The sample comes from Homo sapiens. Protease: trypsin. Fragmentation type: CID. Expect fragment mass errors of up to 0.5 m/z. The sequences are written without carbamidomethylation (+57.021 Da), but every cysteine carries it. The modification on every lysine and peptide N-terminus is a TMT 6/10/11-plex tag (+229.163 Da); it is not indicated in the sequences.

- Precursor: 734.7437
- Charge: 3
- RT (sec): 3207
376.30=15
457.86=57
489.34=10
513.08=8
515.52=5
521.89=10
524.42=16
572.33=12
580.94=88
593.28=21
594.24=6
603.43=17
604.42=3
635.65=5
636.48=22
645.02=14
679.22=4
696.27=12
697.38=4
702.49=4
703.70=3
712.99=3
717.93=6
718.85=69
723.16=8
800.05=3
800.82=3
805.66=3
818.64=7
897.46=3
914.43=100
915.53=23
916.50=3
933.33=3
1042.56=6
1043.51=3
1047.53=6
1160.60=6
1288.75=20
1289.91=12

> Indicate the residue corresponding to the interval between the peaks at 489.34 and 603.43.
The two peaks differ by 114.09; this matches asparagine (N), residue mass 114.04.

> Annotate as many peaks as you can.
* 376.30 = y1
* 457.86 = y6²⁺
* 489.34 = y2
* 513.08 = y7-H2O²⁺
* 521.89 = y7²⁺
* 524.42 = b7²⁺
* 580.94 = b8²⁺
* 593.28 = b3
* 594.24 = b3 M+1
* 603.43 = y3
* 604.42 = y3 M+1
* 645.02 = b9²⁺
* 702.49 = y4
* 805.66 = y12²⁺
* 818.64 = b5
* 897.46 = y6-NH3
* 914.43 = y6 or b14²⁺
* 933.33 = b6
* 1042.56 = y7
* 1043.51 = y7 M+1
* 1047.53 = b7
* 1160.60 = b8
* 1288.75 = b9
* 1289.91 = b9 M+1

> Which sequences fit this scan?
LSYPQDNLQPDVNLK (prob. 0.99)

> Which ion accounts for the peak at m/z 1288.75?
That peak, m/z 1288.75, is b9: the first 9 residues (LSYPQDNLQ), charge 1+.